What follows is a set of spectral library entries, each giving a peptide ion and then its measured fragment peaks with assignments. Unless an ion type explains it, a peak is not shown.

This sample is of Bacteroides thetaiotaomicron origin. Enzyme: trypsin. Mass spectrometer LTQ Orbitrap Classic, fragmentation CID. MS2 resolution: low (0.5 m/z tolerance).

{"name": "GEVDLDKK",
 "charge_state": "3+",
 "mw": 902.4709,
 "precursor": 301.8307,
 "msms": {"147.14": [4, "y1+"],"159.05": [9, "a2+"],"187.04": [19, "b2+"],"252.25": [9, "y4++"],"275.31": [4, "y2+"],"283.16": [13, "y7+++"],"309.73": [2, "y5++"],"359.38": [100, "y6++"]}}
Confidence in the match: high

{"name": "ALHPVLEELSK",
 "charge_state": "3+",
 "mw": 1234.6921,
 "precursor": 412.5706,
 "msms": {"234.25": [20, "y2+"],"316.33": [52, "b6++"],"322.33": [20, "b3+"],"347.28": [46, "y3+"],"380.81": [87, "b7++"],"445.45": [20, "b8++"],"476.35": [100, "y4+"],"526.47": [57, "y9++"],"583.11": [21, "y10++"],"605.45": [68, "y5+"],"631.42": [39, "b6+"],"718.54": [45, "y6+"]}}
Confidence in the match: high

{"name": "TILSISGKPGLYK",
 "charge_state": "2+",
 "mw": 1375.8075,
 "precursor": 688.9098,
 "msms": {"215.08": [7, "b2+"],"397.16": [15, "b4-H2O+"],"415.31": [5, "b4+"],"525.60": [28, "y10++ or b11-H2O++"],"559.37": [5, "y5-H2O+"],"577.43": [41, "y5+"],"578.44": [8, "y5+ isotope"],"582.11": [100, "y11++"],"597.34": [6, "b6-H2O+"],"615.45": [5, "b6+"],"680.11": [32, "precursor-H2O++"],"762.48": [42, "y7+"],"763.52": [13, "y7+ isotope"],"800.49": [5, "b8+"],"831.52": [8, "y8-H2O+"],"849.56": [82, "y8+"],"850.55": [24, "y8+ isotope"],"962.66": [20, "y9+"],"963.71": [8, "y9+ isotope"],"1049.63": [30, "y10+"],"1067.60": [6, "b11+"],"1162.69": [16, "y11+"],"1163.81": [5, "y11+ isotope"],"1230.75": [6, "b12+"]}}
Confidence in the match: high

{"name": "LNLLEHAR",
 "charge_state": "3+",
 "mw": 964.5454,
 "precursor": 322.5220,
 "msms": {"192.19": [2, "y3++"],"211.12": [6, "b2-NH3+"],"228.16": [16, "b2+"],"256.78": [9, "y4++"],"313.34": [25, "y5++ or a3+"],"341.30": [2, "b3+"],"369.94": [100, "y6++"],"383.30": [2, "y3+"],"426.95": [66, "y7++"],"512.33": [5, "y4+"],"513.41": [1, "y4+ isotope"],"625.42": [3, "y5+"],"626.52": [1, "y5+ isotope"]}}
Confidence in the match: high